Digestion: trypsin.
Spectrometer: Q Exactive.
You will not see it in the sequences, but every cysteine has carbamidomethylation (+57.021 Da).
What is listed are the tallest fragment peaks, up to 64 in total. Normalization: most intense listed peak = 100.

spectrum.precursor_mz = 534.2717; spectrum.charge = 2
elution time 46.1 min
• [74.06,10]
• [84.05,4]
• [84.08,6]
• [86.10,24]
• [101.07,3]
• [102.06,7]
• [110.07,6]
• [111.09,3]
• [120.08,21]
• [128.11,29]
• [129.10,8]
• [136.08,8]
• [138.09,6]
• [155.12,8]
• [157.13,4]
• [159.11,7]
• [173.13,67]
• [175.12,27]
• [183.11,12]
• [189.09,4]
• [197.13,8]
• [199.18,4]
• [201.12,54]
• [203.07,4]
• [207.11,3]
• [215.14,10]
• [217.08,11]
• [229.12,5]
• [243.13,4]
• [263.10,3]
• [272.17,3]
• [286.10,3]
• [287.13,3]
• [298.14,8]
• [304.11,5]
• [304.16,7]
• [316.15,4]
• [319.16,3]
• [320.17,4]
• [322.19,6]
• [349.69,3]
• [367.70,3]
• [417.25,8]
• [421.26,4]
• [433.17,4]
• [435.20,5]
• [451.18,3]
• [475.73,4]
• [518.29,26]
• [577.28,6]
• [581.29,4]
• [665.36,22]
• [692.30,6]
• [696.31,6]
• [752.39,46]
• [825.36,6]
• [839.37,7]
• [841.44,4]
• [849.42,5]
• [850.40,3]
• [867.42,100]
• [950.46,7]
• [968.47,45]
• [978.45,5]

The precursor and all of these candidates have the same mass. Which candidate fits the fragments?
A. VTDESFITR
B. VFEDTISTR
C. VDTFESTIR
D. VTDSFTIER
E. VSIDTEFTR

Answer: D
The matched b and y ions number 6 for A, 2 for B, 4 for C, 10 for D and 2 for E.

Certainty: firm, 99%
Peak assignments: imm(T) 74.06, imm(E-H2O) 84.05, imm(L/I) 86.10, imm(E) 102.06, imm(F) 120.08, a_2 173.13, y_1 175.12, b_2-H2O 183.11, internal TD-CO 189.09, internal TI-H2O 197.13, b_2 201.12, internal DS 203.07, internal TI 215.14, internal TD 217.08, internal IE 243.13, internal TDS-H2O 286.10, y_2-NH3 287.13, b_3-H2O 298.14, internal TDS 304.11, y_2 304.16, b_3 316.15, y_6-H2O²⁺ 367.70, y_3 417.25, internal TDSF 451.18, y_8-H2O²⁺ 475.73, y_4 518.29, y_5 665.36, y_6 752.39, y_7-H2O 849.42, y_7 867.42, y_8-H2O 950.46, y_8 968.47